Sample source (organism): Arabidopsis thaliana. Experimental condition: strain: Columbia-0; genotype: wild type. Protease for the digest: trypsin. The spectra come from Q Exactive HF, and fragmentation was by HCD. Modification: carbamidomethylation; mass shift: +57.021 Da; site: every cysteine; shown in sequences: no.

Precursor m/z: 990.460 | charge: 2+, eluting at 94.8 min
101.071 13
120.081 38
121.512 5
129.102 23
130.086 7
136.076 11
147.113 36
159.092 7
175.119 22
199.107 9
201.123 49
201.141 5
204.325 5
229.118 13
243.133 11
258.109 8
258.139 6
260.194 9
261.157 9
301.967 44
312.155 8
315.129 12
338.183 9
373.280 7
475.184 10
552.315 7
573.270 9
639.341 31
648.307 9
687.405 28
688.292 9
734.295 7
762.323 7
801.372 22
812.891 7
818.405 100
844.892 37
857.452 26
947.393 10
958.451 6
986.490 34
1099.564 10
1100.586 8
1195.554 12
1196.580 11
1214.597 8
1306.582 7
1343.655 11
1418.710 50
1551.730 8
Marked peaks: y1 175.119, y2 338.183, y4 552.315, y5 639.341, y7 857.452, y8 986.490, y9 1099.564, y10 1214.597, y11 1343.655, y14^2+ 844.892, y10-H2O 1196.580, y14-CH4SO^2+ 812.891, b6-CH4SO 573.270, precursor-CH4SO^2+ 958.451, int PTM[Oxidation]E 475.184, immonium F 120.081, immonium Y 136.076
Leading candidate: FGSPTM[Oxidation]EDIEAFSTIYR
How sure: near certain
Formula: C88H130N20O30S; Calculated mass: 1978.8982 Da; Measured neutral mass: 1978.905 Da; Residues the ladder does not order: F1-S3, P4-M6, A11-F12, T14-I15